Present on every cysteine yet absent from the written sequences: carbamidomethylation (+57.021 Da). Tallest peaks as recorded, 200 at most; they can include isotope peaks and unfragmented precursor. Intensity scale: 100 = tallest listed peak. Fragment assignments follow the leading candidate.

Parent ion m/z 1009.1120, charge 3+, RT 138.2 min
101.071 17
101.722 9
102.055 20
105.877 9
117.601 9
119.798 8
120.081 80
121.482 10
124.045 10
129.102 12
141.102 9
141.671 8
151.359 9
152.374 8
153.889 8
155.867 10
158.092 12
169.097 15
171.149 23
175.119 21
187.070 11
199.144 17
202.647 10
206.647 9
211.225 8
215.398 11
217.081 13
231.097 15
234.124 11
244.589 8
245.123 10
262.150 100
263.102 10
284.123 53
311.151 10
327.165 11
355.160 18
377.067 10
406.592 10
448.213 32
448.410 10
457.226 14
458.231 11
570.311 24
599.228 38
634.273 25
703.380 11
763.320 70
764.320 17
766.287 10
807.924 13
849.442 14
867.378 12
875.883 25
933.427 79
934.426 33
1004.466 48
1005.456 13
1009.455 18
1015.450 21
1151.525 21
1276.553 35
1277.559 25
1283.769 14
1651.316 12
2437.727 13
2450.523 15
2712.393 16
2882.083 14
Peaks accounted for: 262.150 y2+; 120.081 F immonium; 933.427 y9+; 763.320 y7+; 284.123 internal PAD; 1004.466 y10+; 599.228 internal PADAED; 1276.553 b12+; 934.426 y9+ isotope; 448.213 y4+; 1277.559 b12+ isotope; 634.273 y6+; 570.311 b5+; 171.149 a2+; 175.119 y1+; 1151.525 y11+; 1015.450 b10+; 102.055 E immonium; 355.160 internal PADA; 764.320 y7+ isotope; 199.144 b2+; 169.097 internal PA; 457.226 b4+; 158.092 y1-NH3+; 187.070 internal AD; 245.123 y2-NH3+; 263.102 internal DF; 141.102 internal PA-CO
Top candidate: VVEEISDDGANFPADAEDFAGIEADADSR - 0.90
Formula: C127H189N33O53
Calculated mass: 3024.3108 Da
Precursor mass error: +1.1 ppm
Intensity explained: 65%
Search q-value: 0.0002
From protein: Bm9218 (Bm9218, A0A0K0JYI2)
Organism: Brugia malayi
Order not fixed by the main ion series: S6-A10, N11-F12, P13-D18, G21-I22, A24-D25, A26-D27

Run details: The sample analysed here came from Brugia malayi. Sample details: material: whole worms; time: adult male; treatment: PNGase F deglycosylation in 18O water; extract: total tryptic peptides (no enrichment). The proteins were cleaved with trypsin. Which instrument? Q Exactive.